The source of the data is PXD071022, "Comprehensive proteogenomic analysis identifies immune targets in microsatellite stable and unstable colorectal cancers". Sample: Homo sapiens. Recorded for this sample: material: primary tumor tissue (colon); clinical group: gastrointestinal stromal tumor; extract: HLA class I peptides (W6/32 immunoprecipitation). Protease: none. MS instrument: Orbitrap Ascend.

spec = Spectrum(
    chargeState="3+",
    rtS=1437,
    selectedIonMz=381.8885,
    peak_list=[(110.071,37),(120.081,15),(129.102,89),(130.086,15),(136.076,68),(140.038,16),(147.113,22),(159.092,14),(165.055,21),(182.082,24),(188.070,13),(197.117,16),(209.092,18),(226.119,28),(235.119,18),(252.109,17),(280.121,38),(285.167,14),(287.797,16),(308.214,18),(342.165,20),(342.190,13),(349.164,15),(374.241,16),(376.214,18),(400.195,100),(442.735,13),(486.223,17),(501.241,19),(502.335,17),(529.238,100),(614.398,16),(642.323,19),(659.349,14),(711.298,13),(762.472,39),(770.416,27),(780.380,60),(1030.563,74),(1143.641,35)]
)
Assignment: RQDEIKNKL [0.99]
Mods: none; Chemical formula: C48H86N16O16; Precursor mass error: +2.5 ppm; Explained intensity: 32%; Bonds covered: 6 of 8; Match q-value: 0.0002; From protein: Zinc finger protein 830 (ZNF830, Q96NB3); Residues the ladder does not order: R1-Q2, K8-L9
Ions assigned: b2 at 285.167, y5++ at 308.214, y3 at 374.241, prec-NH3+++ at 376.214, b3 at 400.195, b7++ at 442.735, int. QDEI at 486.223, a4 at 501.241, y4 at 502.335, b4 at 529.238, b5 at 642.323, b6 at 770.416